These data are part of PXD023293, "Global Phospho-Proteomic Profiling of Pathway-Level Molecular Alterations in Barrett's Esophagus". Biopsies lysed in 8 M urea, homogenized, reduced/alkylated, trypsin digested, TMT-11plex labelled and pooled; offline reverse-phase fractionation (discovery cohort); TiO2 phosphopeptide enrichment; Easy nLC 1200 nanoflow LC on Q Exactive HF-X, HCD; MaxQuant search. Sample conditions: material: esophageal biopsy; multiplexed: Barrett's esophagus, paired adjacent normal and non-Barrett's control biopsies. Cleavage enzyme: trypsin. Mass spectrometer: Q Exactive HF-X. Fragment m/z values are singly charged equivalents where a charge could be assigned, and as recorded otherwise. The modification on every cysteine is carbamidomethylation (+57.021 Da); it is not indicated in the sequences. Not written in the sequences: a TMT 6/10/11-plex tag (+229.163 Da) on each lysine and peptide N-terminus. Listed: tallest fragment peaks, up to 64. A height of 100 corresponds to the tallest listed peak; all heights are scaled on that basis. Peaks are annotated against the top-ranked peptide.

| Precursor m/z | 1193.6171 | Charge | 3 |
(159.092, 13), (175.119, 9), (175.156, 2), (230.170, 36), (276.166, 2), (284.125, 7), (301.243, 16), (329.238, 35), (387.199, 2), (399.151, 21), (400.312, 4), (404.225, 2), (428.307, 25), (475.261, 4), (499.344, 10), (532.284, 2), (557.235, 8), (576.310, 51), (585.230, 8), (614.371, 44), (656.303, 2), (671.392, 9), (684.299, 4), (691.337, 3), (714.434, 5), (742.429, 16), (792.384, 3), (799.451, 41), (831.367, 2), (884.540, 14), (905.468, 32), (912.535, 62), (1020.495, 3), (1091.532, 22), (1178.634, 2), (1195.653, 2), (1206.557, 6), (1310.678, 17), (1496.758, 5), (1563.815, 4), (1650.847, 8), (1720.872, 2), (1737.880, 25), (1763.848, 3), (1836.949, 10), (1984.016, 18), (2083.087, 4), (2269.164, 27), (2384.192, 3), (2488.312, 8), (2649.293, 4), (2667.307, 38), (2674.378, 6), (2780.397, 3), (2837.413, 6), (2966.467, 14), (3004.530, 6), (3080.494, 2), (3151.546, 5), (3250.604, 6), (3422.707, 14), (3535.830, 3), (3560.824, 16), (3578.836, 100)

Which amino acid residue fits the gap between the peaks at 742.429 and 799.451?
For a gap of 57.022, the match is glycine (G), with residue mass 57.021.

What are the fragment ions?
m/z 175.119: y1 +R
m/z 276.166: y2 +T
m/z 404.225: y3 +Q
m/z 475.261: y4 +A
m/z 576.310: y5 +T
m/z 691.337: y6 +D
m/z 792.384: y7 +T
m/z 905.468: y8 +L
m/z 1020.495: y9 +D
m/z 1091.532: y10 +A
m/z 1206.557: y11 +D
m/z 1563.815: y12 +K
m/z 1650.847: y13 +S
m/z 1737.880: y14 +S
m/z 1836.949: y15 +V
m/z 1984.016: y16 +F
m/z 2083.087: y17 +V
m/z 2269.164: y18 +W
m/z 2384.192: y19 +D
m/z 2667.307: y22 +PGE
m/z 2780.397: y23 +L
m/z 2837.413: y24 +G
m/z 3080.494: y27 +DGA
m/z 3151.546: y28 +A
m/z 3250.604: y29 +V
m/z 329.238: b1 +V
m/z 428.307: b2 +V
m/z 499.344: b3 +A
m/z 614.371: b4 +D
m/z 671.392: b5 +G
m/z 742.429: b6 +A
m/z 799.451: b7 +G
m/z 912.535: b8 +L
m/z 1195.653: b11 +PGE
m/z 1310.678: b12 +D
m/z 1496.758: b13 +W
m/z 2488.312: b20
m/z 2674.378: b22 +AD
m/z 387.199: y3-NH3
m/z 2649.293: y22-H2O
m/z 1178.634: b19-NH3++
m/z 301.243: a1
m/z 400.312: a2
m/z 714.434: a6
m/z 884.540: a8
m/z 3578.836: p
m/z 284.125: internal-PGE
m/z 399.151: internal-PGED
m/z 585.230: internal-PGEDW
m/z 684.299: internal-PGEDWV
m/z 159.092: Imm-W
m/z 230.170: whole tag

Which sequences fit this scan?
VVADGAGLPGEDWVFVSSKDADLTDTAQTR
Conf.: 0.99

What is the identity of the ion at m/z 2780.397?
At m/z 2780.397 the ion is y23, which denotes the last 23 residues (LPGEDWVFVSSKDADLTDTAQTR), charge 1+.